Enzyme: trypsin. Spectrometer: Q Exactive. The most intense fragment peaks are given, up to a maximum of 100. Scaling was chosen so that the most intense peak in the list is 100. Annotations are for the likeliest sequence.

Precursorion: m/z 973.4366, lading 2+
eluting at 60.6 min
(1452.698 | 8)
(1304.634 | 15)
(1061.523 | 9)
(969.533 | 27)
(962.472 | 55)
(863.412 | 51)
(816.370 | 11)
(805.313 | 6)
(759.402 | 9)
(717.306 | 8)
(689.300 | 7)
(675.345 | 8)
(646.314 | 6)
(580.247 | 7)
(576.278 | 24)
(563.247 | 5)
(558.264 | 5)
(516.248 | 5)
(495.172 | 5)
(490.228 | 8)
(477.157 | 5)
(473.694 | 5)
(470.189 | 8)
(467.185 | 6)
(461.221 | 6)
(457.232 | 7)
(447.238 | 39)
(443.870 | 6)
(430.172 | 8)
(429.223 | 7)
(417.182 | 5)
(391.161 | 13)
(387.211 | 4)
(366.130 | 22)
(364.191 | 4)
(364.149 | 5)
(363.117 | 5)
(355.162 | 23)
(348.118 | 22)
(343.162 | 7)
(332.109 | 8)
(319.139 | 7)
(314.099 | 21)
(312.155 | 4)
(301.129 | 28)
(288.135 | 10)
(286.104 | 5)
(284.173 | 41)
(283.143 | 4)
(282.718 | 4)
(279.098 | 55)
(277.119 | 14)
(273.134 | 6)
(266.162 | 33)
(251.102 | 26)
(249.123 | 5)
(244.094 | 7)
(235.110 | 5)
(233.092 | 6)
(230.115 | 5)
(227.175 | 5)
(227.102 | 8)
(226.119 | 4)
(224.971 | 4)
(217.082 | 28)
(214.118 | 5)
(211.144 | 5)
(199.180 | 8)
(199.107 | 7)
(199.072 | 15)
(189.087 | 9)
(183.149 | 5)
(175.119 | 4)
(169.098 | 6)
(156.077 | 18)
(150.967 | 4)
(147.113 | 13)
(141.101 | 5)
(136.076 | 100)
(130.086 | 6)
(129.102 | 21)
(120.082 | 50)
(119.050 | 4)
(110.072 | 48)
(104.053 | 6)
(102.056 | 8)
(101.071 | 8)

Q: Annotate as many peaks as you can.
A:
ion	m/z
y1	147.11
y2	284.17
y3	447.24
y4	576.28
y5	675.35
y7	863.41
y8	962.47
y11	1304.63
b2	279.10
b3	366.13
b4	495.17
y1-H2O	129.10
y1-NH3	130.09
y2-H2O	266.16
y3-H2O	429.22
y4-H2O	558.26
b3-H2O	348.12
b4-H2O	477.16
a2	251.10
int(SE-CO)	189.09
int(SE-H2O)	199.07
int(NV)	214.12
int(SE)	217.08
int(EN)	244.09
int(EF-CO)	249.12
int(YH-CO)	273.13
int(EF)	277.12
int(VGM)	288.14
int(YH)	301.13
int(DSE-H2O)	314.10
int(DSE)	332.11
int(ENV)	343.16
int(SEF)	364.15
int(FEN)	391.16
int(GMVE)	417.18
int(EYH)	430.17
int(FENV)	490.23
imm(E)	102.06
imm(M)	104.05
imm(H)	110.07
imm(F)	120.08
imm(Y)	136.08

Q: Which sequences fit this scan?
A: {"YDSEFENVVGMVEYHK": "99%"}

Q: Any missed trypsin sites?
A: Count: 0.

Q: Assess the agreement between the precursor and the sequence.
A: The m/z should be 973.4355 in theory, so the error is +1.2 ppm.

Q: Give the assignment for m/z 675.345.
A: That's y5 at m/z 675.345, in other words the last 5 residues (VEYHK), charge 1+.

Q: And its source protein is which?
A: Solute-binding protein family 5 domain-containing protein (HMPREF9195_01701, A0AA87NNS8, Treponema medium), residues 157 to 172.